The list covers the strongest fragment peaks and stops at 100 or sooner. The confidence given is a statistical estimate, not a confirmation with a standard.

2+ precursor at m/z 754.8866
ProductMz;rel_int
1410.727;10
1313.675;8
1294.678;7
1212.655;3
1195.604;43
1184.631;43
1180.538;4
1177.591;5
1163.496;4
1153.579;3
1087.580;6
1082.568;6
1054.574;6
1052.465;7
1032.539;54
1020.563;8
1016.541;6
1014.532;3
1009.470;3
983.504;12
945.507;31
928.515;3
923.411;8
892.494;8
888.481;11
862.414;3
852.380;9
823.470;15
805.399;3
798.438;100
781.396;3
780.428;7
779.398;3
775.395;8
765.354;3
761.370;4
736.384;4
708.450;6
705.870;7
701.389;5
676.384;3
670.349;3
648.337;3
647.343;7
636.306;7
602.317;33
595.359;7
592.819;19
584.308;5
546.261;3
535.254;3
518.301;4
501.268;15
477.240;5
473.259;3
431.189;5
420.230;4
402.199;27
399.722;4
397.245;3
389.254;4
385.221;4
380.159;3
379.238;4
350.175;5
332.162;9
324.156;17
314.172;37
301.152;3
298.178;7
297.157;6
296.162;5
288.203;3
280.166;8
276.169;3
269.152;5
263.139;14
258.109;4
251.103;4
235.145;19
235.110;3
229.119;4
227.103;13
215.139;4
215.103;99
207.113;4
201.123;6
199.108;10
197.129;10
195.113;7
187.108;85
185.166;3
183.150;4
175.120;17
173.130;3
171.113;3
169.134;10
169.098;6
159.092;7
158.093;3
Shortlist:
* DVVYSFPVTVTN[Ammonia-loss]GK: 0.30
Matched peaks:
internal PV-CO 169.134
internal VT-CO 173.130
a2 187.108
internal PV 197.129
internal VT 201.123
internal SF-CO 207.113
b2 215.103
internal SF 235.110
internal VY-CO 235.145
internal YS 251.103
internal VY 263.139
internal PVT-H2O 280.166
b3-H2O 296.162
internal PVT 298.178
y3 301.152
b3 314.172
internal SFP 332.162
internal VYS 350.175
internal PVTV 397.245
y8++ 399.722
y4 402.199
y9++ 473.259
b4 477.240
y5 501.268
b5-H2O 546.261
y6-H2O 584.308
y6 602.317
y7 701.389
y8-H2O 780.428
y8 798.438
y9 945.507
y10-H2O 1014.532
y10 1032.539
y11-H2O 1177.591
y11 1195.604
y12 1294.678

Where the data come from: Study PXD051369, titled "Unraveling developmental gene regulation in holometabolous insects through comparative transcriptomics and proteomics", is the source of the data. The sample was obtained from Bombyx mori. Conditions of this sample: material: whole animal; time: pupa, day 3 post-pupation; stage: pupa. The enzyme used for digestion was trypsin. Instrument: Orbitrap Exploris 480 (fragmentation by HCD).